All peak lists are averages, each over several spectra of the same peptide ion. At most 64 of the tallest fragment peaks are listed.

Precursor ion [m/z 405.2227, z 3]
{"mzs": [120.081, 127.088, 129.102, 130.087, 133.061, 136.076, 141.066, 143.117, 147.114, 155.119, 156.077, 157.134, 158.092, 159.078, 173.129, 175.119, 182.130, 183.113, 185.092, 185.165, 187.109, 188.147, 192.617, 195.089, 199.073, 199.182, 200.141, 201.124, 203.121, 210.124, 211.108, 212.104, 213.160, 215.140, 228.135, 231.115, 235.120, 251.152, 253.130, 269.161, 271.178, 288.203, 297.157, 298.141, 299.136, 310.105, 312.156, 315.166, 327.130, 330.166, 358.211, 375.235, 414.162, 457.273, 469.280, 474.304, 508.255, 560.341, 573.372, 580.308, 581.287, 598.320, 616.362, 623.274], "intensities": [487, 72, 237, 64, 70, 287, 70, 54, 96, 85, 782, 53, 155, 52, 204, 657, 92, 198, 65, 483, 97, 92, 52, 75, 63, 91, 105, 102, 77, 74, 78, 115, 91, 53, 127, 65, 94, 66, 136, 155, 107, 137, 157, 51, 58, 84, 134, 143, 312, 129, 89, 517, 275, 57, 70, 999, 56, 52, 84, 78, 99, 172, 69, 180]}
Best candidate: QVSPNDVVSIR [very strong]
Chemical formula: C51H88N16O18
Calculated monoisotopic mass: 1212.6463 Da
Protein: Small ribosomal subunit protein uS4 (rpsD, P0A7V8)
Protein positions: 136-146
Taxon: Escherichia coli
Order not fixed by the main ion series: Q1-V2, P4-D6
Ions assigned: 474.304: y4, 175.119: y1, 375.235: y3, 327.130: internal-PND, 414.162: internal-SPND, 623.274: b6-H2O, 297.157: b3-H2O, 158.092: y1-NH3, 315.166: b3, 288.203: y2, 228.135: b2, 271.178: y2-NH3, 200.141: a2, 358.211: y3-NH3, 573.372: y5, 211.108: b2-NH3, 210.124: b2-H2O, 299.136: internal-SPN, 457.273: y4-NH3, 508.255: b5-H2O, 298.141: b3-NH3

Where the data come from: organism=Escherichia coli. Fragmentation type: HCD.